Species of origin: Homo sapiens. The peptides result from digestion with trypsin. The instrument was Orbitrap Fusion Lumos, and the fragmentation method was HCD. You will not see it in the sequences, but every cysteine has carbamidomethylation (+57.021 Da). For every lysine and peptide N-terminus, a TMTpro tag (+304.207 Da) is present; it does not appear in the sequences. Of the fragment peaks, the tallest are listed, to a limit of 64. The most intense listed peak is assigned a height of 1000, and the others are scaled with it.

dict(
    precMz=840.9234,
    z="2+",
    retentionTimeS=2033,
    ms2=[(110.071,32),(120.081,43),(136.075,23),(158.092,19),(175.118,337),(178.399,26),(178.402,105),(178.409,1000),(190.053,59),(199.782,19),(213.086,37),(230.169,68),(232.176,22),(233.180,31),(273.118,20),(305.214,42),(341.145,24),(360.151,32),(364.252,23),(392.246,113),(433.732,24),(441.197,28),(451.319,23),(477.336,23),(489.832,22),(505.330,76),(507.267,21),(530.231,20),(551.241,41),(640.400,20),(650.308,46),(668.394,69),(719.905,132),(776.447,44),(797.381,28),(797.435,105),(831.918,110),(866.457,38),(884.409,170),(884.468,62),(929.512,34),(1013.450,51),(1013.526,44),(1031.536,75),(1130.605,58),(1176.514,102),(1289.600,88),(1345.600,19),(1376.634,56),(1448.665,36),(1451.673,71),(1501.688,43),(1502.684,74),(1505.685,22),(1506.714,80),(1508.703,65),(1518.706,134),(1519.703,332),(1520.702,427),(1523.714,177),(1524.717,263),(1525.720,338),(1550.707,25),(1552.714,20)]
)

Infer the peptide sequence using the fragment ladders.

Precursor (2+) at m/z 840.9234: neutral mass 1679.832 Da.

y series, read from the C-terminus, beginning at water plus a proton (19.018):
y1 175.118: +156.100 = R
y? 551.241: +376.123 = a gap of unknown composition
y? 650.308: +99.067 = V
y? 797.381: +147.073 = F
y? 884.409: +87.028 = S
y? 1013.450: +129.041 = E
y? 1176.514: +163.064 = Y
y? 1289.600: +113.086 = L/I
Step from the final y ion to the whole peptide (MH+): 391.24 = S with the terminal +304.21

b series, N-terminal residue first, counted from a proton (1.007):
b1 392.246: +391.239 = S with the terminal +304.21
b2 505.330: +113.084 = L/I
b3 668.394: +163.064 = Y
b4 797.435: +129.041 = E
b5 884.468: +87.033 = S
b6 1031.536: +147.068 = F
b7 1130.605: +99.069 = V
b? 1506.714: +376.109 = a gap of unknown composition
From: last b ion; to: whole peptide (MH+ - H2O); difference: 156.11 = R

So far the sequence reads SLYESFV<gap 376.109>R, with masses in place of the unread parts. I and L are not distinguished.

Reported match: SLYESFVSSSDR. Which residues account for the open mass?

376.109 = SSSD (calculated 376.123)
Peptide mass: 1679.833 Da (calculated).

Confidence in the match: 99%
Ion assignments: immonium F (120.081) | immonium Y (136.075) | y1-NH3 (158.092) | y1 (175.118) | y2-NH3 (273.118) | cleaved tag (305.214) | y3-NH3 (360.151) | a1 (364.252) | b1 (392.246) | a2 (477.336) | b2 (505.330) | y5 (551.241) | a3 (640.400) | y6 (650.308) | b3 (668.394) | y7 (797.381) | b4 (797.435) | precursor-H2O 2+ (831.918) | b5-H2O (866.457) | y8 (884.409) | b5 (884.468) | y9 (1013.450) | b6-H2O (1013.526) | b6 (1031.536) | b7 (1130.605) | y10 (1176.514) | y11 (1289.600) | b11 (1506.714)